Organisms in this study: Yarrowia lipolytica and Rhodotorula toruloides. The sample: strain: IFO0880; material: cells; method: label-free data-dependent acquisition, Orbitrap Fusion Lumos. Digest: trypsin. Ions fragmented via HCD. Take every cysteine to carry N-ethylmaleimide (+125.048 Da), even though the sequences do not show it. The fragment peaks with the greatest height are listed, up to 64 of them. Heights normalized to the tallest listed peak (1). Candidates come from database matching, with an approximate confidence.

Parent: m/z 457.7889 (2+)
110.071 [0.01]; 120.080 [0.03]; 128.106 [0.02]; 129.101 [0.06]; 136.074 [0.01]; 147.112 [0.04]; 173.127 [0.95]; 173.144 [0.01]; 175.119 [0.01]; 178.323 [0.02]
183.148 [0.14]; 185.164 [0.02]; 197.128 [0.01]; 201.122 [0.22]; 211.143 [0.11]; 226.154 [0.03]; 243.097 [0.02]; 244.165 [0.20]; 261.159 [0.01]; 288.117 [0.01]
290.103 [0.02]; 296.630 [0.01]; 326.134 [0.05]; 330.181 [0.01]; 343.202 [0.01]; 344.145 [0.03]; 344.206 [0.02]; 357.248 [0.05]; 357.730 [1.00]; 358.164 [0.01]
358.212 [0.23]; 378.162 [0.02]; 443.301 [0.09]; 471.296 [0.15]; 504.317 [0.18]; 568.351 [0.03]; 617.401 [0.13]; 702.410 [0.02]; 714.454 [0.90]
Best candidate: TVPLFLPK (confidence 99%)
Elemental formula: C46H75N9O10; Mass error: -0.5 ppm; Bonds covered: 6 of 7; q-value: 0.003; Peptide ends: one end was not made by the enzyme; Order taken from the database: T1-V2
Ion assignments: Imm-F at 120.080 | y1-18 at 129.101 | y1 at 147.112 | a2 at 173.127 | PL-28 internal at 183.148 | VP internal at 197.128 | b2 at 201.122 | PL internal at 211.143 | y2-18 at 226.154 | y2 at 244.165 | LF internal at 261.159 | y3 at 357.248 | y6^2 at 357.730 | PLF internal at 358.212 | PLFL internal at 471.296 | y4 at 504.317 | PLFLP internal at 568.351 | y5 at 617.401 | y6 at 714.454